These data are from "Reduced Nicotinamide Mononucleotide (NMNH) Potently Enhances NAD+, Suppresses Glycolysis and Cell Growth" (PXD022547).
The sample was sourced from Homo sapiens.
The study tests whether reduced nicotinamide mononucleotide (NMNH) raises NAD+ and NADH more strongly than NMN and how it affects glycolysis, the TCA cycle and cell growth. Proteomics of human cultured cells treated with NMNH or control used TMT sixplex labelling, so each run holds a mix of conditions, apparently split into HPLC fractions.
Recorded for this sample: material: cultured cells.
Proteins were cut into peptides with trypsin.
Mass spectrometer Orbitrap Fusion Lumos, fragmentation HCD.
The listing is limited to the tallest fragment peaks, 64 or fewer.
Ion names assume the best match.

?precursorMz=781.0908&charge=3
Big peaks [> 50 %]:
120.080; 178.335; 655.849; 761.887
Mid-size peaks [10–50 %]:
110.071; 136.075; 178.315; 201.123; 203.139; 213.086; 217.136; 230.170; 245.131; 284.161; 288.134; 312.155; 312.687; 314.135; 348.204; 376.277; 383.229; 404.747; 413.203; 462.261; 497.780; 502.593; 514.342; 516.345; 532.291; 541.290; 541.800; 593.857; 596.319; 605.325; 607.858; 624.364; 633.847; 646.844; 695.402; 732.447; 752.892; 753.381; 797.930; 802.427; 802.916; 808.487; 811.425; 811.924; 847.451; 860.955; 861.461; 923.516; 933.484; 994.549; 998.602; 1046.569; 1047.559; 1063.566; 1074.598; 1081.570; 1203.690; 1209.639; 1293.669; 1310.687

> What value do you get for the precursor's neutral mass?
Neutral mass: 2340.251 Da; formula: (m/z − 1.00728) × 3.

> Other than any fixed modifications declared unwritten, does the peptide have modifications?
Yes. The peptide carries the following: a TMT 6/10/11-plex tag on the N-terminus.

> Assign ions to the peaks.
203.139 (y2 +LA); 624.364 (b4); 312.687 (b4++); 695.402 (b5 +A); 348.204 (b5++); 808.487 (b6 +I); 404.747 (b6++); 923.516 (b7 +D); 462.261 (b7++); 994.549 (b8 +A); 497.780 (b8++); 541.290 (b9++ +S); 1209.639 (b10 +Q); 605.325 (b10++); 1310.687 (b11 +T); 655.849 (b11++); 761.887 (b13++ +PD); 811.425 (b14++ +V); 860.955 (b15++ +V); 1063.566 (b9-H2O); 532.291 (b9-H2O++); 596.319 (b10-H2O++); 1293.669 (b11-NH3); 646.844 (b11-H2O++); 753.381 (b13-NH3++); 201.123 (int. SI); 213.086 (int. PD); 312.155 (int. PDV); 314.135 (int. TPD); 413.203 (int. TPDV); 110.071 (immonium H); 120.080 (immonium F); 230.170 (tag ion); 811.924 (b14++ iso1); 861.461 (b15++ iso1)

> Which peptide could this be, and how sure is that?
* [TMT6plex]-GIHSAIDASQTPDVVFASILA - confident, 99%

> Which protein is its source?
Adenylate kinase 2, mitochondrial (AK2, P54819), residues 205 to 225.